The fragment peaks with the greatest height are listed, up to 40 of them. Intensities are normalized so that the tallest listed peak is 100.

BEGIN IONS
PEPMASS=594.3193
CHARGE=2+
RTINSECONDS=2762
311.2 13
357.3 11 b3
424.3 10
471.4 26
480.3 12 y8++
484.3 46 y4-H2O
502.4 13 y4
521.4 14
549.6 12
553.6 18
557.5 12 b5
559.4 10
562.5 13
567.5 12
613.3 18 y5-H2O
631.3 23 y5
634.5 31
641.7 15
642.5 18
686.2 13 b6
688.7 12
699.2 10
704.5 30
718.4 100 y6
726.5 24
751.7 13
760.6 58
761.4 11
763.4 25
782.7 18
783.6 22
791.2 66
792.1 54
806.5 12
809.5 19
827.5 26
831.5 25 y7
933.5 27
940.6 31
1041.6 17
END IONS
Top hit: [Formyl]-LSQISEDVIR
ID confidence: possible, 55%
Next best: LS[Formyl]QISEDVIR (unlikely, 35%)
Same sequence; the site is what is uncertain.

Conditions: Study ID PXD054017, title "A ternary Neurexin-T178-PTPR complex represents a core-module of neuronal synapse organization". The study's record names Mus musculus and Rattus norvegicus. Brain or neuron membrane fractions solubilized in CL-91, affinity-purified, run briefly on SDS-PAGE, lanes cut in two sections, in-gel trypsin digest; nanoLC C18, acetic acid/acetonitrile gradient, Orbitrap Elite (CID top10) or Q Exactive HF-X (HCD top25), positive mode. Experimental condition: material: brain membrane fraction; treatment: affinity purification with anti-NRX3; method: Orbitrap Elite, CID top10. Digestion of the proteins employed trypsin. Fragments were measured at unit resolution, so match them within 0.5 m/z.